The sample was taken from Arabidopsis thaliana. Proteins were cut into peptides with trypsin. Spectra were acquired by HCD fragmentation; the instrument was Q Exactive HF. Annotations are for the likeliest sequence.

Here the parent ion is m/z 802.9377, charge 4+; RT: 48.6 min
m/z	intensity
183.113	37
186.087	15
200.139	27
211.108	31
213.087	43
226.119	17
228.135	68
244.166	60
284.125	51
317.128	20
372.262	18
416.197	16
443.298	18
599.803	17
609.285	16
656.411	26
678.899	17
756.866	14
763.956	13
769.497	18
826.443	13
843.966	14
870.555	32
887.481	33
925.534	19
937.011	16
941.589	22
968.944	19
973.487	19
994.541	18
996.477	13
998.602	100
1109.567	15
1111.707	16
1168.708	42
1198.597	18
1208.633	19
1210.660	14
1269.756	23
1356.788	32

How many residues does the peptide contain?
31 amino acid residues.

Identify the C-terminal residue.
Lysine, symbol K.

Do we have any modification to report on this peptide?
Yes, it carries carbamidomethylation on C11 and carbamidomethylation on C15.

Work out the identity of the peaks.
y2 +PK at 244.166, y3 +K at 372.262, y4 +A at 443.298, y6 +NV at 656.411, y7 +L at 769.497, y9 +AT at 941.589, y10 +G at 998.602, y12 +GL at 1168.708, y13 +T at 1269.756, y14 +S at 1356.788, y14++ at 678.899, y16++ +GL at 763.956, y17++ +C[Carbamidomethyl] at 843.966, y18++ +S at 887.481, y19++ +V at 937.011, y29+++ at 994.541, b2 +IN at 228.135, b2-NH3 at 211.108, a2 at 200.139, internal PD at 213.087, internal PDA at 284.125

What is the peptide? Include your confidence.
INPDAPLDKVC[Carbamidomethyl]IVSC[Carbamidomethyl]GLSTGLGATLNVAKPK (confident)